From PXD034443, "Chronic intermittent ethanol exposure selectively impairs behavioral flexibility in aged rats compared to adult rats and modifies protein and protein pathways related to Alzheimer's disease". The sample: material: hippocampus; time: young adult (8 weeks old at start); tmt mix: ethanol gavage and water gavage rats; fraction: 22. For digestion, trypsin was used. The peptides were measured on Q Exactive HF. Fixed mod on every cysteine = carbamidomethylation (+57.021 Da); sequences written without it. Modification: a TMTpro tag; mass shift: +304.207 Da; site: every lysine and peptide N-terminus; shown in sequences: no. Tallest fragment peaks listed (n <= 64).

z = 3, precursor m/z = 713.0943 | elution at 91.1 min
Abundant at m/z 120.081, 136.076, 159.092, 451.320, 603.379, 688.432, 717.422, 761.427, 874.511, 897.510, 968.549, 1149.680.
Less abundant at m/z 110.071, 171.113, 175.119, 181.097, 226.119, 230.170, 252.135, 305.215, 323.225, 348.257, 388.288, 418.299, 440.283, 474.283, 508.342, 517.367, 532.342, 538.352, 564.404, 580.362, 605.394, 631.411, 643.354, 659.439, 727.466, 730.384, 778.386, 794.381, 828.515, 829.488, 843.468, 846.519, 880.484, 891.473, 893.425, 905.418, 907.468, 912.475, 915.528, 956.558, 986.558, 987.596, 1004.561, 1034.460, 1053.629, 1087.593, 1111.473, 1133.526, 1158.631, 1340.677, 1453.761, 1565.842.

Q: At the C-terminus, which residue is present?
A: The residue is lysine (K).

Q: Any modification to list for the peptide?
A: No, there is none to report.

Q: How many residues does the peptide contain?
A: A total of 13 residues.

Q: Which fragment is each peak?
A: y1 +K (451.32), y2 +L (564.40), y3 +Y (727.47), y4 +T (828.52), y6 +PQ (1053.63), b4 (761.43), b5 +L (874.51), b6 +I (987.60), a5 (846.52), immonium Y (136.08), immonium W (159.09), intact tag (305.22)

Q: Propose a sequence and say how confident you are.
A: GNVWLIPPQTYLK (prob. 0.99)

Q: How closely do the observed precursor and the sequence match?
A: From the calculated m/z, 713.0937, an error of +0.9 ppm follows.

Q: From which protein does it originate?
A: Cullin-7 (Cul7, D3ZEF4), residues 1533 to 1545.